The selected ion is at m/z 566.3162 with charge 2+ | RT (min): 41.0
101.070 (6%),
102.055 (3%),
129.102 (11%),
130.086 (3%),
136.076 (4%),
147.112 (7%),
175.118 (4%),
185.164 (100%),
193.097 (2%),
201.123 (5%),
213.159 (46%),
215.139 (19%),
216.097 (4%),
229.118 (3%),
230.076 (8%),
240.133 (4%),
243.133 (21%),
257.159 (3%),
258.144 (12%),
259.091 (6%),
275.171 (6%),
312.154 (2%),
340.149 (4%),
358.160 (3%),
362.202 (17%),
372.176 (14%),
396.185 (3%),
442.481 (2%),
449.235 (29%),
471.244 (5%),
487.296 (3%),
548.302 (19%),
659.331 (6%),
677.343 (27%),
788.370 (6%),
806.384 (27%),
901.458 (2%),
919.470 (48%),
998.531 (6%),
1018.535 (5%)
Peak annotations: 101.070 = immonium Q, 102.055 = immonium E, 129.102 = y1-H2O, 130.086 = y1-NH3, 147.112 = y1, 185.164 = a2, 201.123 = internal EV-CO, 213.159 = b2, 215.139 = internal LE-CO, 216.097 = internal SQ, 229.118 = internal EV, 243.133 = internal LE, 257.159 = y2-H2O, 258.144 = y2-NH3, 259.091 = internal EE, 275.171 = y2, 340.149 = internal EEV-H2O, 358.160 = internal EEV, 362.202 = y3, 372.176 = internal LEE, 449.235 = y4, 471.244 = internal VLEE, 548.302 = y5, 659.331 = y6-H2O, 677.343 = y6, 788.370 = y7-H2O, 806.384 = y7, 901.458 = y8-H2O, 919.470 = y8, 1018.535 = y9
Putative peptide: LVLEEVSSQK - high
Formula: C49H86N12O18 | Protein match: Methyl-accepting transducer domain-containing protein (HMPREF9195_01856, A0AA87NRM8) | Position in protein: 490-499 | Precursor neutral mass: 1130.618 Da | Order not shown by the fragments: none

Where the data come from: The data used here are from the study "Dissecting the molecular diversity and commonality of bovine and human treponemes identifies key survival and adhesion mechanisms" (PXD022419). Experimental condition: material: cell pellet. The digestion used trypsin. These spectra were measured on Q Exactive.